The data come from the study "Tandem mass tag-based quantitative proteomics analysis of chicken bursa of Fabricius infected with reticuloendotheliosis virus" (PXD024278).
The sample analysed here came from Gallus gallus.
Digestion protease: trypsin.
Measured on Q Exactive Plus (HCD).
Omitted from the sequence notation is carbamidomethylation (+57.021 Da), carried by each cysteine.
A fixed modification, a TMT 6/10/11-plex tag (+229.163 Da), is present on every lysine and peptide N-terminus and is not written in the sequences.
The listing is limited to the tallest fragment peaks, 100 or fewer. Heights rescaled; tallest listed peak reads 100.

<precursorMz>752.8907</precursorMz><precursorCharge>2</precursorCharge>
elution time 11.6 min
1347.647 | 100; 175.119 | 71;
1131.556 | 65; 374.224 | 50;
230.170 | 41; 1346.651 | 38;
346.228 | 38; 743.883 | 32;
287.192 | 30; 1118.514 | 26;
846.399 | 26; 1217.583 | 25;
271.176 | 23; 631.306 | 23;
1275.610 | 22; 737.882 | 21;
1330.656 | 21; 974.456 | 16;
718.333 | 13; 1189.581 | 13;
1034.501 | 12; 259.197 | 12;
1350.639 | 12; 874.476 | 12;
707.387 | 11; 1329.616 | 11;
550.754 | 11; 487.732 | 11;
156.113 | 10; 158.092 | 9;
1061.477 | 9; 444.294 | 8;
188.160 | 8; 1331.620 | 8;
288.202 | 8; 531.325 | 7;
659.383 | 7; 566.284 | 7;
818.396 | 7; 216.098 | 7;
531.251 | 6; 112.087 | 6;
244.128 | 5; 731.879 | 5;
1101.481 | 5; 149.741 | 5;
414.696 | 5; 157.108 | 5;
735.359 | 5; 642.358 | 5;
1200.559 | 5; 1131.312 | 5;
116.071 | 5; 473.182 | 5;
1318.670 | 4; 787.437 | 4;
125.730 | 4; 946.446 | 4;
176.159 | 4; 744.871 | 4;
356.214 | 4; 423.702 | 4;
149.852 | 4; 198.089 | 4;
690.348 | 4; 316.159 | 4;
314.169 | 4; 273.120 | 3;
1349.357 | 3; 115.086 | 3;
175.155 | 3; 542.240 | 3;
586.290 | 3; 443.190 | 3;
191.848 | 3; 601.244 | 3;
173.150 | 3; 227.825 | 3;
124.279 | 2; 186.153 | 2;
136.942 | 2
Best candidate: GSPCSQQSGVLR 99%
Chemical formula: C58[13C]4H106N19[15N]O21S
Calculated monoisotopic mass: 1503.7667 Da
Share of listed intensity explained: 64%
Bonds covered: 11 of 11
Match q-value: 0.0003
From protein: Fanconi anemia group I protein (FANCI, B0I564)
Location: 53-64
Species: Gallus gallus
Fragment assignments:
112.087: imm(R-NH3)
157.108: y1-H2O
158.092: y1-NH3
175.119: y1
198.089: SQ-H2O internal
216.098: SQ internal
230.170: cleaved tag
244.128: SGV internal
259.197: a1
271.176: y2-NH3
273.120: QSG internal
287.192: b1
288.202: y2
346.228: a2
356.214: b2-H2O
374.224: b2
444.294: y4
473.182: PCSQ internal
531.325: y5
566.284: y10++
601.244: PCSQQ internal
631.306: b4
642.358: y6-NH3
659.383: y6
690.348: a5
718.333: b5
743.883: precursor-H2O++
787.437: y7
846.399: b6
874.476: y8
974.456: b7
1034.501: y9
1061.477: b8
1101.481: b9-NH3
1118.514: b9
1131.556: y10
1189.581: a10
1200.559: b10-NH3
1217.583: b10
1330.656: b11